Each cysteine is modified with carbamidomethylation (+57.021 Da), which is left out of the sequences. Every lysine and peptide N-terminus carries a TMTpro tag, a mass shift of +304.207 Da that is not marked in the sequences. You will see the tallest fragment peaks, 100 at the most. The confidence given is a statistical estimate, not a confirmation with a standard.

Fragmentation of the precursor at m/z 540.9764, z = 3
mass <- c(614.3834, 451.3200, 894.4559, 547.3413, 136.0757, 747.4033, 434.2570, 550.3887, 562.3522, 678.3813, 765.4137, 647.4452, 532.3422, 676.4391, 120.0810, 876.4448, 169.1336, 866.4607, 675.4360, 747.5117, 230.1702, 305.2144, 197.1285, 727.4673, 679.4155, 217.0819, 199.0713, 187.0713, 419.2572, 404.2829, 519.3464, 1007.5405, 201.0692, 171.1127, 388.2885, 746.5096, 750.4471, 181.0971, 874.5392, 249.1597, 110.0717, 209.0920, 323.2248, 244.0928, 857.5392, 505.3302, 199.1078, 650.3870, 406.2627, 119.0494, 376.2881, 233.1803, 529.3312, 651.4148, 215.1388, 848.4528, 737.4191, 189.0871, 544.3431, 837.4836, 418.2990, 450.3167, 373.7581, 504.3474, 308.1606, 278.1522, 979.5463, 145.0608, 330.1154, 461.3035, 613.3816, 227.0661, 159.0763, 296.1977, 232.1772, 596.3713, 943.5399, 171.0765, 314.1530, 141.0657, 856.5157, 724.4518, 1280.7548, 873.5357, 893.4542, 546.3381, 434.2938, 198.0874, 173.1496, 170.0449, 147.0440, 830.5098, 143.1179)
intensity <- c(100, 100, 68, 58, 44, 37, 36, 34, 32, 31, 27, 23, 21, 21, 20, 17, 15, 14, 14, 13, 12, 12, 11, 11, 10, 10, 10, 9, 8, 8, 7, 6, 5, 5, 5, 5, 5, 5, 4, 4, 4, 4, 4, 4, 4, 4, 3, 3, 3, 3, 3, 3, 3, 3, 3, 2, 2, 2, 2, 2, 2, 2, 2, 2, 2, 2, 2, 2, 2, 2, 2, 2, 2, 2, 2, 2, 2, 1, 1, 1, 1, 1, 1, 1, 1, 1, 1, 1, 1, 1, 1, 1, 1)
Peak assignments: y1+ = 451.32 | y2+ = 614.38 | y3+ = 727.47 | y4+ = 856.52 | y5+ = 943.54 | b1+ = 434.26 | b2+ = 547.34 | b3+ = 678.38 | b4+ = 765.41 | b5+ = 894.46 | b6+ = 1007.54 | y1-NH3+ = 434.29 | y2-H2O+ = 596.37 | b2-H2O+ = 529.33 | b4-H2O+ = 747.40 | b5-H2O+ = 876.44 | a1+ = 406.26 | a2+ = 519.35 | a3+ = 650.39 | a4+ = 737.42 | a5+ = 866.46 | a6+ = 979.55 | internal-SE-CO = 189.09 | internal-SE-H2O = 199.07 | internal-SE = 217.08 | immonium Y = 136.08 | tag ion = 305.21
Peptide: EIMSEIYK
Confidence: almost certain, 99%
Molecular formula: C61[13C]14H123N11[15N]4O21S | Precursor error: -1.0 ppm | Cleavages seen: 7 of 7 | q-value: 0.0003 | Source protein: Cathepsin B (CTSB, A0A9F2QV18) | Organism: Python bivittatus | Observed mass: 1619.907 Da | Stretches of unproven order: none

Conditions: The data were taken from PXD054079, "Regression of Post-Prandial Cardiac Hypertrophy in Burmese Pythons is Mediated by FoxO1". The material is from Python bivittatus. Digestion protease: trypsin. The peptides were measured on Q Exactive HF-X. Multiply charged fragments may be listed at their singly charged m/z, since the data were charge-deconvoluted.